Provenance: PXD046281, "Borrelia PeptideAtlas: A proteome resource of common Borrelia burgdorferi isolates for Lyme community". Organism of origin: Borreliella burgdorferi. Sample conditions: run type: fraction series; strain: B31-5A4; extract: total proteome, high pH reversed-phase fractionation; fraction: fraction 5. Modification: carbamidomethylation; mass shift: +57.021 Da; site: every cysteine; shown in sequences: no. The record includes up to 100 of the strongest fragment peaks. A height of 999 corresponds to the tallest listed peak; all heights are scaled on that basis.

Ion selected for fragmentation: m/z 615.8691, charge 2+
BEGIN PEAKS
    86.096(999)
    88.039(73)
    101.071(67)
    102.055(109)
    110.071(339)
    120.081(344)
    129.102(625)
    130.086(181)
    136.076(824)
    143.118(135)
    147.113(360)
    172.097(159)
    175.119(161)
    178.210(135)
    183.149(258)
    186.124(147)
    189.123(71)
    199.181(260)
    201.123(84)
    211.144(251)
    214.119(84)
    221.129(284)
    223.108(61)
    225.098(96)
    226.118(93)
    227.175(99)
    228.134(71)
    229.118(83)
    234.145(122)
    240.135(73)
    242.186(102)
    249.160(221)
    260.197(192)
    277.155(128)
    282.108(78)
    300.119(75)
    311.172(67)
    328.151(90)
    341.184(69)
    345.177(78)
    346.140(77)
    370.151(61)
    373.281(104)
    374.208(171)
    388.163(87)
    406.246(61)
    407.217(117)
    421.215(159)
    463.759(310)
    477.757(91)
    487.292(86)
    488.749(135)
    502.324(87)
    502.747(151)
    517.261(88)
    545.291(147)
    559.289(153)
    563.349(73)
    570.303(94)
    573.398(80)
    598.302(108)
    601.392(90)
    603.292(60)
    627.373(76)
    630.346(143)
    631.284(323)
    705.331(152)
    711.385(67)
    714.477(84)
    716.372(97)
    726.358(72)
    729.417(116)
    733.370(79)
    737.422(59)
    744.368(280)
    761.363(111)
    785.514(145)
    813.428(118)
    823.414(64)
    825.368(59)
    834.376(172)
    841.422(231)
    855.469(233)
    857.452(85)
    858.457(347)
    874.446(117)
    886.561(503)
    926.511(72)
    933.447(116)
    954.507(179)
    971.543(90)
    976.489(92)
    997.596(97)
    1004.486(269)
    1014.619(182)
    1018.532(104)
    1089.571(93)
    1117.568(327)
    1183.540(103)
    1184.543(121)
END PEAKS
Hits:
1. TN[+0.9840]VKTAEILIK (0.75)
2. TN[+0.9840]KVTAEILIK (0.25)
Two adjacent residues could be the other way round.
Observed mass: 1229.724 Da
Peaks accounted for for the leading candidate: 86.096 [immonium L/I] | 102.055 [immonium E] | 129.102 [y1-H2O+] | 130.086 [y1-NH3+] | 147.113 [y1+] | 242.186 [y2-H2O+] | 260.197 [y2+] | 373.281 [y3+] | 421.215 [b8-NH3++] | 477.757 [b9-NH3++] | 545.291 [b5+] | 841.422 [b8-NH3+] | 858.457 [b8+] | 954.507 [b9-NH3+] | 971.543 [b9+]